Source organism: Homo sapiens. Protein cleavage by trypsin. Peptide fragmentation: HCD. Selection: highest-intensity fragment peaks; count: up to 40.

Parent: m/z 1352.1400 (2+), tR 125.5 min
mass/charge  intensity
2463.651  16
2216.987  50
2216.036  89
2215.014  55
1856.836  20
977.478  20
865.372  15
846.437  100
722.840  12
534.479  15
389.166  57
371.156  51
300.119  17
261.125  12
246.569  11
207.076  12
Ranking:
* DTTAVPYVFQ[+0.9840]DDPYLMPASSLESR (prob. 55%)
* DTTAVPYVFQDDPYLMPASSLESR with an M+1 precursor (prob. 5%)
* other (prob. 40%)
The extra dalton could be deamidation or an isotope peak.
Observed mass: 2702.265 Da
Labelled peaks, assuming the first: int(PY) (261.125); b3-H2O (300.119); b4-H2O (371.156); b4 (389.166); y8 (846.437); y9 (977.478); y16 (1856.836); y19 (2216.036)